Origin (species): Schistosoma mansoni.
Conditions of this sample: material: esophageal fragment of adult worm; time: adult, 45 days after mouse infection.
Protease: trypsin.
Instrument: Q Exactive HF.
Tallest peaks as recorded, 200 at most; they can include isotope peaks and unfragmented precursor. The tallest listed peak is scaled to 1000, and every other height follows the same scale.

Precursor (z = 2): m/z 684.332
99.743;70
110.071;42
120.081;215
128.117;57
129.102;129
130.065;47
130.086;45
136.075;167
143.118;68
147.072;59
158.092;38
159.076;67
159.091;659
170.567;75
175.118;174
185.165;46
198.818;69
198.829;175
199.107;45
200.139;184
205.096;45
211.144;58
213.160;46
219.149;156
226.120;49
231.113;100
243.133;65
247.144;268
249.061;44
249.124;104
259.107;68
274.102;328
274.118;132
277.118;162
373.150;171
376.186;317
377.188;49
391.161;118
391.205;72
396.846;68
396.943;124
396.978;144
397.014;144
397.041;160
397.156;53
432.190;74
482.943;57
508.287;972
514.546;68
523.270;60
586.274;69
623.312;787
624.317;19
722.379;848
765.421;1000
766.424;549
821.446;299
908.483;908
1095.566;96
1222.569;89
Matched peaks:
175.12: y1 +R
508.29: y4 +SFV
623.31: y5 +N(deam)
722.38: y6 +V
821.45: y7 +V
908.48: y8 +S
159.08: b2 +TG
274.10: b3 +D
158.09: y1-NH3
219.15: internal FV-CO
247.14: internal FV
274.12: internal WS
120.08: Imm-F
159.09: Imm-W
624.32: y5 M+1
First choice: TGDWSVVN(deam)SFVR (99%)
Mods: deamidation on N8 | Elemental formula: C61H90N16O20 | Share of listed intensity explained: 52% | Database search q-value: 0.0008